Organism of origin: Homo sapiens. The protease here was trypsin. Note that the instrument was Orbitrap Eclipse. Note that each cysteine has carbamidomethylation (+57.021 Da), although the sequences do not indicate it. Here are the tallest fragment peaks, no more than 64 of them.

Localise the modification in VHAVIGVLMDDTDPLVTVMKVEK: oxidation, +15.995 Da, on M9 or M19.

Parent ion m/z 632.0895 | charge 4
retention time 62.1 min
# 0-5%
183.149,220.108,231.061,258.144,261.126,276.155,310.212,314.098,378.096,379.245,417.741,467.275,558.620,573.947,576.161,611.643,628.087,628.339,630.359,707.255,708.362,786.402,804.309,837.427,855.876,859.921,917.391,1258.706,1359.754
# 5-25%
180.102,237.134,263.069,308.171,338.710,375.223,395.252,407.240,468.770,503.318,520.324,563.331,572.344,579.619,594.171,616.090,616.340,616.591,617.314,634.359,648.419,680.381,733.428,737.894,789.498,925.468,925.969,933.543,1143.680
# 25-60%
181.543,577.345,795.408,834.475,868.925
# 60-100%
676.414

The site is M9, that is, VHAVIGVLM(ox)DDTDPLVTVMKVEK. The fragment evidence, y10++ at 572.344, y14++ at 795.408 and y7 at 834.475, agrees with M9 but not with M19.

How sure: firm
Peak identities: y2 = 276.155, y3 = 375.223, y4 = 503.318, y5 = 634.359, y6 = 733.428, y7 = 834.475, y7++ = 417.741, y8 = 933.543, y8++ = 467.275, y10 = 1143.680, y10++ = 572.344, y11 = 1258.706, y12 = 1359.754, y12++ = 680.381, y13++ = 737.894, y14++ = 795.408, y15++ = 868.925, y15+++ = 579.619, y16++ = 925.468, y16+++ = 617.314, b2 = 237.134, b3 = 308.171, b4 = 407.240, b5 = 520.324, b6 = 577.345, b7 = 676.414, b7++ = 338.710, b8 = 789.498, b8++ = 395.252, b9++ = 468.770, y2-H2O = 258.144, y14-H2O++ = 786.402, y15-H2O++ = 859.921, b16-H2O++ = 837.427, a4 = 379.245, a7 = 648.419, prec-CH4SO++++ = 616.090, internal DD = 231.061, internal LM(ox) = 261.126, internal M(ox)D = 263.069, internal PLV = 310.212, internal M(ox)DD = 378.096, prec-CH4SO++++ 13C = 616.340, prec-CH4SO++++ 13C2 = 616.591, y16++ 13C = 925.969